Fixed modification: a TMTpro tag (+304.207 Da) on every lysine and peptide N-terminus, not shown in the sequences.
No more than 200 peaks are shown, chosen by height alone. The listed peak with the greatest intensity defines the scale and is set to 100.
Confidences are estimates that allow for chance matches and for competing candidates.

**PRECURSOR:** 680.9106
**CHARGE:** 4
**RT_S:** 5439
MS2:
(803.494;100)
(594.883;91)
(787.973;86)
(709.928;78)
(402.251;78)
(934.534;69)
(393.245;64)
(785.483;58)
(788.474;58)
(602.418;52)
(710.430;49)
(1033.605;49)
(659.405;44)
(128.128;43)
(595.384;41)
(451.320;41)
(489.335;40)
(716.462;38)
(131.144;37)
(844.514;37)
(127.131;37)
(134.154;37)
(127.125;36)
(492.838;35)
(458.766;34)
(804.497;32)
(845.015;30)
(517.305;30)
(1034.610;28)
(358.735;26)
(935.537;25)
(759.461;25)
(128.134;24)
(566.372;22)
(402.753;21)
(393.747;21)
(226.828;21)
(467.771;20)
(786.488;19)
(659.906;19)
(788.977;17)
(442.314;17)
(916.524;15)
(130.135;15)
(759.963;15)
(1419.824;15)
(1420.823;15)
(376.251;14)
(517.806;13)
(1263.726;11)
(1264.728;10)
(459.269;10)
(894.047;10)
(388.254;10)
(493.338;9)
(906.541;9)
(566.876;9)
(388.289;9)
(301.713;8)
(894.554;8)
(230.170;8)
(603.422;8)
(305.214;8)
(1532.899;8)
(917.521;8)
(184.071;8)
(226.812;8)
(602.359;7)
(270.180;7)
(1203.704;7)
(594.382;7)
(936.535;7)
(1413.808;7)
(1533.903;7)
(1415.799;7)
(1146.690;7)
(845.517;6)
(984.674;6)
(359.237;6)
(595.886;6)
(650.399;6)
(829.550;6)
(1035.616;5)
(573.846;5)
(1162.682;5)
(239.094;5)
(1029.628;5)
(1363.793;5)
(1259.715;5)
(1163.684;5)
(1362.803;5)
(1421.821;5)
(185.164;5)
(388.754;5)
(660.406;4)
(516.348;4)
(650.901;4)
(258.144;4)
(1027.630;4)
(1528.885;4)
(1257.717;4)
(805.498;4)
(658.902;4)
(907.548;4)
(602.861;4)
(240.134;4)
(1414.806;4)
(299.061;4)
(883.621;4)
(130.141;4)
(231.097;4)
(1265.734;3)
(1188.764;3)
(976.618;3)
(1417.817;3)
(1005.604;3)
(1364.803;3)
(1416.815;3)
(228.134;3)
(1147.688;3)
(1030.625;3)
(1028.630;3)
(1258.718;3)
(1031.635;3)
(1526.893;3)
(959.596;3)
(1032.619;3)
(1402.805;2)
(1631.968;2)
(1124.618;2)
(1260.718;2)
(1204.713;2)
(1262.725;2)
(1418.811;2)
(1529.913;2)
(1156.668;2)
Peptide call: ALLNSMVIGVTEGFTKK, high, 99%
PTMs: only the fixed ones
Calculated monoisotopic mass: 2719.6128 Da
Error: +0.2 ppm
Intensity explained: 72%
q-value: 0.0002
Fragment ions:
b5	803.494
y5++	594.883
y9++	787.973
y7++	709.928
b6	934.534
b5-H2O	785.483
y9++ 13C	788.474
b3	602.418
y7++ 13C	710.430
b7	1033.605
y6++	659.405
reporter ion	128.128
y5++ 13C	595.384
y1	451.320
b2	489.335
b4	716.462
reporter ion	131.144
y10++	844.514
reporter ion	127.131
reporter ion	134.154
reporter ion	127.125
y3++	492.838
b5 13C	804.497
y10++ 13C	845.015
b7 13C	1034.610
b6 13C	935.537
y8++	759.461
reporter ion	128.134
y4++	566.372
b5-H2O 13C	786.488
y6++ 13C	659.906
y9++ 13C2	788.977
y2++	442.314
b6-H2O	916.524
reporter ion	130.135
y8++ 13C	759.963
b1	376.251
y11++	894.047
y3++ 13C	493.338
a6	906.541
y4++ 13C	566.876
y11++ 13C	894.554
b3 13C	603.422
whole tag	305.214
b6-H2O 13C	917.521
int. VIG	270.180
b9	1203.704
b6 13C2	936.535
b8	1146.690
y10++ 13C2	845.517
y3	984.674
y5++ 13C2	595.886
y6-H2O++	650.399
b7 13C2	1035.616
y6++ 13C2	660.406
y6-H2O++ 13C	650.901
int. GVT	258.144
b5 13C2	805.498
prec+++	907.548
int. GVT-H2O	240.134
y2	883.621
reporter ion	130.141
int. TE	231.097
y5	1188.764
a7	1005.604
int. LN	228.134
b8 13C	1147.688
b9 13C	1204.713

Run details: enzyme=trypsin. MS/MS acquired on Orbitrap Fusion Lumos.